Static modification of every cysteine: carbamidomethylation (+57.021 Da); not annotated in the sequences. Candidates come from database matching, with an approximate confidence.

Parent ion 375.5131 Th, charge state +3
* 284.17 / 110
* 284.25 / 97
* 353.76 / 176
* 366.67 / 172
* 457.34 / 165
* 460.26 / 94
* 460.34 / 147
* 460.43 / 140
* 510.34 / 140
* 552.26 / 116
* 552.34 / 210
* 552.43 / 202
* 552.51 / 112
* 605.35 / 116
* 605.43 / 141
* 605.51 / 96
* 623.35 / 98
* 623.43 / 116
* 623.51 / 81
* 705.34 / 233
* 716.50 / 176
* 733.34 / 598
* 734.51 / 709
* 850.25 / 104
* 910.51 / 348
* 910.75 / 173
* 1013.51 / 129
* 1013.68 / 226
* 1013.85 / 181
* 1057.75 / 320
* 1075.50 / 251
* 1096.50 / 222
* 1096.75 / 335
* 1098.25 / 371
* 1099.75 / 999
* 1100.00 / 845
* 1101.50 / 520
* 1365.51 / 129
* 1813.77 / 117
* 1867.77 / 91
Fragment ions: nothing assigned
Ranked matches: none found
Precursor neutral mass: 1123.517 Da

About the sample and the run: Species listed for the study: Mycoplasmoides genitalium G37 and Mycoplasma mycoides subsp. capri str. GM12. Conditions of this sample: strain: JCVI-Syn3A; material: membrane-enriched cell fraction; genotype: synthetic minimal genome; medium: SP4 medium with 3 mg/mL maltose; time: stationary phase; extract: trypsin/Lys-C digest, C18 cleanup. Digest: trypsin. The measurements were made on LTQ Orbitrap Velos Pro. The fragment scans are low resolution (about ±0.5 m/z).